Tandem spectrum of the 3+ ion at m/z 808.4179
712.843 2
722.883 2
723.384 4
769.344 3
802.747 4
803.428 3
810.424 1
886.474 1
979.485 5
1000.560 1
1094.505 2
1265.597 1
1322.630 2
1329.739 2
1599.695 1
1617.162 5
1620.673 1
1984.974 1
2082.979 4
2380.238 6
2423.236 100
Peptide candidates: {"LVKPWVGGYTGK[Carbamyl]DPLDNTYTR": "40%"}
Observed mass: 2422.232 Da
Assigned peaks:
769.34	y6
979.49	y8 +PL
1094.51	y9 +D
1265.60	y10 +K[Carbamyl]
1322.63	y11 +G
2082.98	y18
1000.56	b9
1329.74	b12 +TGK[Carbamyl]
722.88	b13^2 +D
1984.97	b18
802.75	p-NH3^3
2423.24	p

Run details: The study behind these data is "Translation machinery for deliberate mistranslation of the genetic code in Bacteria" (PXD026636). The sample under study is from Escherichia coli. Conditions of this sample: material: affinity-purified GFP-mCherry reporter protein; extract: trypsin and chymotrypsin digest. The enzyme used for digestion was trypsin. Spectra were acquired on timsTOF Pro.